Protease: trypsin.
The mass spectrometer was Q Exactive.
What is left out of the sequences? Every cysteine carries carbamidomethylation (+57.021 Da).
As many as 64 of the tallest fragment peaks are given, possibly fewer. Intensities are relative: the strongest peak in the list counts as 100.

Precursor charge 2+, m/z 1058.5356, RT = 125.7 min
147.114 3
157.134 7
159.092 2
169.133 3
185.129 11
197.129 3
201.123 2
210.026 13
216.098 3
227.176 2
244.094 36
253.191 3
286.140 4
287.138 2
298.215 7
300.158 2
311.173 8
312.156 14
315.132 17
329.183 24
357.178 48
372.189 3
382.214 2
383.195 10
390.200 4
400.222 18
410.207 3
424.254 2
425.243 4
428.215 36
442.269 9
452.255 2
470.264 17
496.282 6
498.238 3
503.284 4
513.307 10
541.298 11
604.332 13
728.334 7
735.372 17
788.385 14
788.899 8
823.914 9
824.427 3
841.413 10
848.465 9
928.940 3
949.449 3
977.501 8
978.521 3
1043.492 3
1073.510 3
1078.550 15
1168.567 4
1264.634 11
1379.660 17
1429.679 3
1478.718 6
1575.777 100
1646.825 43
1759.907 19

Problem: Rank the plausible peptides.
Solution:
1. GDAIIAPVDWTEIMTLQDK, 0.99

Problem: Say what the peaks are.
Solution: y1 (147.11), internal-AI-CO (157.13), immonium W (159.09), internal-PV-CO (169.13), internal-AI (185.13), internal-PV (197.13), a3 (216.10), internal-II (227.18), b3 (244.09), internal-AII (298.22), internal-DAI (300.16), internal-PVD (312.16), a4 (329.18), b4 (357.18), y3-H2O (372.19), internal-APVD (383.20), y3 (390.20), a5 (442.27), b5-H2O (452.26), b5 (470.26), internal-PVDW (498.24), y4 (503.28), a6 (513.31), b6 (541.30), y5 (604.33), y6 (735.37), y13++ (788.39), y14++ (823.91), y7 (848.47), y8 (977.50), y9 (1078.55), y10 (1264.63), y11 (1379.66), y12 (1478.72), y13 (1575.78), y14 (1646.83), y15 (1759.91)

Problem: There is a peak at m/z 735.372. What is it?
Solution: Ion: y6. m/z: 735.372. Corresponds to the last 6 residues (MTLQDK), charge 1+.

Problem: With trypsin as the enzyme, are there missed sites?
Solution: Zero missed sites.